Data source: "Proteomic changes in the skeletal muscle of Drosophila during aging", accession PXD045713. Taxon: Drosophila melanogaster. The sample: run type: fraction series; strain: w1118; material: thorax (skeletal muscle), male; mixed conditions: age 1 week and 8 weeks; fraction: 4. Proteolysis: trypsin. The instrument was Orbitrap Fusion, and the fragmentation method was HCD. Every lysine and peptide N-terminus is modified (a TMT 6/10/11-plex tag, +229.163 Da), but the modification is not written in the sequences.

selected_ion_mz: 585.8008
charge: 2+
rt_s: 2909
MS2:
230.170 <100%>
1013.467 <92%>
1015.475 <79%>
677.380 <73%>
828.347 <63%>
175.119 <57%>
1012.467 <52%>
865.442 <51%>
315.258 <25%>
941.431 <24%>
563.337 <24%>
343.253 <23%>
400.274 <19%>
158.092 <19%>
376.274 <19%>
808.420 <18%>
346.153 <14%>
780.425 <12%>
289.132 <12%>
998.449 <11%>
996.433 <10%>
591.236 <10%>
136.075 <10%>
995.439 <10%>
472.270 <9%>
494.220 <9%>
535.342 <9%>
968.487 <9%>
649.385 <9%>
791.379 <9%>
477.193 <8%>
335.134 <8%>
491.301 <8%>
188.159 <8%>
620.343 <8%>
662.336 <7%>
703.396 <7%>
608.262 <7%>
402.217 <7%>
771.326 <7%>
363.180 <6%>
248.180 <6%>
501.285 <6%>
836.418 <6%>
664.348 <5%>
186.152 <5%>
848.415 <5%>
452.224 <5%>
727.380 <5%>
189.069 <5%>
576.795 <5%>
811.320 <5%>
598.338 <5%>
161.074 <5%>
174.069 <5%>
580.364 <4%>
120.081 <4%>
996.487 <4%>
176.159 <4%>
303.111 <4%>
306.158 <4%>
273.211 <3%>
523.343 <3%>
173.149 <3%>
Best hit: IGYNMGMR
Match confidence: secure
PTMs: only the fixed ones
Chemical formula: C47[13C]4H84N13[15N]O13S2
Monoisotopic mass: 1169.5888 Da
Intensity explained: 60%
Bond coverage: 7 of 7
Protein's organism: Drosophila melanogaster
Measured neutral mass: 1169.587 Da
Residues the ladder does not order: none
Annotation:
cleaved tag	230.170
b4	677.380
y7	828.347
y1	175.119
b6	865.442
a1	315.258
b3	563.337
b1	343.253
b2	400.274
y1-NH3	158.092
b5	808.420
y3-NH3	346.153
a5	780.425
y2-NH3	289.132
y5-NH3	591.236
Imm-Y	136.075
y4	494.220
a3	535.342
a7	968.487
a4	649.385
y4-NH3	477.193
int. GYN	335.134
y5	608.262
y6	771.326
y3	363.180
b6-NH3	848.415
int. MG	189.069
prec-H2O++	576.795
y7-NH3	811.320
int. MG-CO	161.074
b7	996.487
int. NMG	303.111
y2	306.158